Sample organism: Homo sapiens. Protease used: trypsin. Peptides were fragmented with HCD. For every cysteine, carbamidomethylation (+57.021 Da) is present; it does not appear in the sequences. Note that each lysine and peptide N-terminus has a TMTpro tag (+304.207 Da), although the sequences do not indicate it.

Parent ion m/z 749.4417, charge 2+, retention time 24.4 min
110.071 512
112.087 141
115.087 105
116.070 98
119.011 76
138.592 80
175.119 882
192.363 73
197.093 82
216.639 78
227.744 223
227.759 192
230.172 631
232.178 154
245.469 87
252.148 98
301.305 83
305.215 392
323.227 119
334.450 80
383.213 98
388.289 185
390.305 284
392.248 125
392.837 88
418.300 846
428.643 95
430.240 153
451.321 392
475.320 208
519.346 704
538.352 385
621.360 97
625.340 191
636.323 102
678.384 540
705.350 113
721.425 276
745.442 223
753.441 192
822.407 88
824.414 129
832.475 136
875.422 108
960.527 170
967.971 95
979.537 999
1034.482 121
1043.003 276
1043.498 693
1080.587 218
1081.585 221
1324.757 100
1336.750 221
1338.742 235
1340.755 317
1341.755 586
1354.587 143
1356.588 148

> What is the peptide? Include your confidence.
LTPESQSK (99%)

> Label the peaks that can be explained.
* 305.215 = tag ion
* 390.305 = a1
* 418.300 = b1
* 451.321 = y1
* 519.346 = b2
* 538.352 = y2
* 745.442 = b4
* 753.441 = y4
* 832.475 = b5
* 960.527 = b6
* 979.537 = y6
* 1080.587 = y7
* 1081.585 = y7 isotope

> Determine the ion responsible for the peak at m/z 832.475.
What appears at m/z 832.475 is b5, namely the first 5 residues (LTPES), charge 1+.